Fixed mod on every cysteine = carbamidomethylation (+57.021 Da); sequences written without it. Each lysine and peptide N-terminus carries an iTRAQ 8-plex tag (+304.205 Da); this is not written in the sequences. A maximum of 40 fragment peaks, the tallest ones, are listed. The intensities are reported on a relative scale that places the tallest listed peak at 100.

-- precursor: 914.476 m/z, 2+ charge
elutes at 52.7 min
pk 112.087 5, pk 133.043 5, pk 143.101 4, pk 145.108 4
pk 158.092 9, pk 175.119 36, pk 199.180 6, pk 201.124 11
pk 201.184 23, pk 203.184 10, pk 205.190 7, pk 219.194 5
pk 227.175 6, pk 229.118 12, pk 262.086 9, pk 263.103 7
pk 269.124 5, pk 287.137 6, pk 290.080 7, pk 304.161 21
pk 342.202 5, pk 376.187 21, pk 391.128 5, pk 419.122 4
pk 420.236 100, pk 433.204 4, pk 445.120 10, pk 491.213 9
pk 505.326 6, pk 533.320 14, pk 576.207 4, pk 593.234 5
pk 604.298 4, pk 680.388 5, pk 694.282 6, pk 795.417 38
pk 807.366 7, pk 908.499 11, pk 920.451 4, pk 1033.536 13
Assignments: 112.087 [R-NH3 immonium]; 133.043 [C(cam) immonium]; 158.092 [y1-NH3+]; 175.119 [y1+]; 199.180 [internal LI-CO]; 201.124 [internal DL-CO]; 227.175 [internal LI]; 229.118 [internal DL]; 262.086 [internal TC]; 263.103 [internal FD]; 287.137 [y2-NH3+]; 290.080 [internal CE]; 304.161 [y2+]; 342.202 [internal DLI]; 376.187 [internal LFD]; 391.128 [internal TCE]; 419.122 [internal CEE]; 420.236 [b1+]; 433.204 [y3+]; 505.326 [a2+]; 533.320 [b2+]; 576.207 [y4-NH3+]; 593.234 [y4+]; 680.388 [b3+]; 694.282 [y5+]; 795.417 [b4+]; 807.366 [y6+]; 908.499 [b5+]; 920.451 [y7+]; 1033.536 [y8+]
Sequence: DLFDLILTCEER
P(correct): 99%
Modifications: only the fixed ones | Share of listed intensity explained: 83%

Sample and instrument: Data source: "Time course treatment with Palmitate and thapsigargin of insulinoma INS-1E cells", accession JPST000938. The sample derives from Rattus rattus. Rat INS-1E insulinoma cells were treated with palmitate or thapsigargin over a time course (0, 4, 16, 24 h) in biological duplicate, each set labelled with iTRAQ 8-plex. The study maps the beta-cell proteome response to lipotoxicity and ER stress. Sample conditions: material: INS-1E insulinoma cells; strain: INS-1E. The protein sample was treated with trypsin for digestion. Fragmentation: HCD; instrument: LTQ Orbitrap Velos.